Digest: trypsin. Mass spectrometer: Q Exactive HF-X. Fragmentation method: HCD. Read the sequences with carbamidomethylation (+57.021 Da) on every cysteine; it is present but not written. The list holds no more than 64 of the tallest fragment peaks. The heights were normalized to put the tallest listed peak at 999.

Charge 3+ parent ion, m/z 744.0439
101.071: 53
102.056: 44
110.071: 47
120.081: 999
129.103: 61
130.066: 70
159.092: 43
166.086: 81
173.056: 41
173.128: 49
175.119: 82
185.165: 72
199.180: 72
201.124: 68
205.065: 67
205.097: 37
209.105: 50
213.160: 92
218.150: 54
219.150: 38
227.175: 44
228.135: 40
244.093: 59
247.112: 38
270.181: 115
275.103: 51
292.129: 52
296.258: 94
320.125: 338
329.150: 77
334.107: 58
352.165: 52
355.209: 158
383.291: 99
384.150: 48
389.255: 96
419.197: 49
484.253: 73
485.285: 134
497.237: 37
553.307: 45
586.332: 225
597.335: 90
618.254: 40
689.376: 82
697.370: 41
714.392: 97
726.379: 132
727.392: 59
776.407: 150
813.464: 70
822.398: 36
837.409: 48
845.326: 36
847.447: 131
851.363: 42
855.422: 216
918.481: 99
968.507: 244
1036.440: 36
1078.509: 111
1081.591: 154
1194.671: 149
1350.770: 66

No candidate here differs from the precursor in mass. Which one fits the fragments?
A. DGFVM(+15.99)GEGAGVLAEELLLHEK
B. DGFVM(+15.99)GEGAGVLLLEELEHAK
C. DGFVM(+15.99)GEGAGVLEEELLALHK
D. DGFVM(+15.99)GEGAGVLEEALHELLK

B
Matches among the b and y ions: 7 for A, 14 for B, 7 for C and 7 for D.

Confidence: 99%
Peaks accounted for: 120.081 -> immonium F; 320.125 -> b_3; 968.507 -> y_8; 855.422 -> y_7; 355.209 -> y_3; 1081.591 -> y_9; 1194.671 -> y_10; 726.379 -> y_6; 270.181 -> int GVL; 213.160 -> int VL; 597.335 -> y_5; 484.253 -> y_4; 199.180 -> int LL-CO; 185.165 -> int VL-CO; 201.124 -> y_2-NH3; 205.065 -> int M(+15.99)G; 1350.770 -> y_12; 129.103 -> y_1-H2O; 244.093 -> int GEG; 334.107 -> int M(+15.99)GE; 218.150 -> y_2; 292.129 -> a_3; 209.105 -> int HA; 419.197 -> b_4; 837.409 -> y_7-H2O; 110.071 -> immonium H; 102.056 -> immonium E; 227.175 -> int LL; 173.056 -> b_2; 228.135 -> int AGV; 247.112 -> int VM(+15.99); 205.097 -> int GF; 1036.440 -> b_11